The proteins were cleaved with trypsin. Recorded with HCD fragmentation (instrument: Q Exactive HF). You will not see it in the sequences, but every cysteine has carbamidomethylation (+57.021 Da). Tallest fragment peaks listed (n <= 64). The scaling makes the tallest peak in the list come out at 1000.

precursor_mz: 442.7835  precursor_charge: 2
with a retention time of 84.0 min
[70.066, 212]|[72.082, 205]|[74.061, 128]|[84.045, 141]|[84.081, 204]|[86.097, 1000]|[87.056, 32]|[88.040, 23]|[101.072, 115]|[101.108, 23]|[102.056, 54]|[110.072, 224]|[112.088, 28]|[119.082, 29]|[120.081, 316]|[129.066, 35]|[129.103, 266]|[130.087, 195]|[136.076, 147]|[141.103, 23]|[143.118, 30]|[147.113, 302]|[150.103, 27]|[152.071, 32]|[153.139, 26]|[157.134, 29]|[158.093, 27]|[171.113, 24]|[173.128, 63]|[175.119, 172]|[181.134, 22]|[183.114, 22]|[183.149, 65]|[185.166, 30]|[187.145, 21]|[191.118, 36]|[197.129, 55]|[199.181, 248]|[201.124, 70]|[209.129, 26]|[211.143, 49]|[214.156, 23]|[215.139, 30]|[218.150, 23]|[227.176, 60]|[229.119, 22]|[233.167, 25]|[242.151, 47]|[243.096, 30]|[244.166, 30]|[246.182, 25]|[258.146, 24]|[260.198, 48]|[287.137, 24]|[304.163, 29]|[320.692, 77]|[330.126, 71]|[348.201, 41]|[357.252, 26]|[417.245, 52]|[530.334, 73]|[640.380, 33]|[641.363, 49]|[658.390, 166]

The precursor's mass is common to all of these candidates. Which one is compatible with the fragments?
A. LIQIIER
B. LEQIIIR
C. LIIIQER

Chosen: A (LIQIIER). Ion matches (b and y): 6 for A, 1 for B and 4 for C.

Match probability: 0.95
Interpreted peaks:
| m/z | ion |
|---|---|
| 175.119 | y1 |
| 304.163 | y2 |
| 417.245 | y3 |
| 530.334 | y4 |
| 658.390 | y5 |
| 227.176 | b2 |
| 158.093 | y1-NH3 |
| 287.137 | y2-NH3 |
| 640.380 | y5-H2O |
| 641.363 | y5-NH3 |
| 320.692 | y5-H2O 2+ |
| 199.181 | a2 |
| 84.045 | immonium E-H2O |
| 86.097 | immonium L/I |
| 101.072 | immonium Q |
| 102.056 | immonium E |
| 112.088 | immonium R-NH3 |